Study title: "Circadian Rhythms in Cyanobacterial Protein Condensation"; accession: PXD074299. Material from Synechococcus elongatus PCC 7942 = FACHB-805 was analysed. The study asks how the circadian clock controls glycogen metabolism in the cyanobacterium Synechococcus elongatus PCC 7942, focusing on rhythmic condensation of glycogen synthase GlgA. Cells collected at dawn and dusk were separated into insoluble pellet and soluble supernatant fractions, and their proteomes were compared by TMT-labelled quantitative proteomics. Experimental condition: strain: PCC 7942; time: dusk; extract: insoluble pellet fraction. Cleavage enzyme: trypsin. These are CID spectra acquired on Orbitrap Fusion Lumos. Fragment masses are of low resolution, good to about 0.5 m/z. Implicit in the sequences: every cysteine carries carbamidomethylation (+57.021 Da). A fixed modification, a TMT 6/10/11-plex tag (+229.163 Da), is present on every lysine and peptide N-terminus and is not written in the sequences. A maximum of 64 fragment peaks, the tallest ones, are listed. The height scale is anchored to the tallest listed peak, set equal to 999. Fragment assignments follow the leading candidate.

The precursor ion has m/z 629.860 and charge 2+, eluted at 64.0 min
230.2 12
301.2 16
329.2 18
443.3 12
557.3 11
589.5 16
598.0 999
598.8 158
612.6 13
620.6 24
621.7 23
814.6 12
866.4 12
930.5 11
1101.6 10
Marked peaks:
  443.3 y4+
  329.2 b1+ +V
  301.2 a1+
  620.6 p-H2O++
Sequence: VM(ox)ILGGGPNR (90%)
Formula: C51[13C]4H96N15[15N]O15S
Calculated monoisotopic mass: 1257.7066 Da
Cleavages seen: 2 of 9
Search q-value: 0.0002
Protein match: Carbamoyl phosphate synthase large chain (carB, Q31QC6)
Residues: 575-584
Organism: Synechococcus elongatus
Stretches of unproven order: M2-G6, G7-R10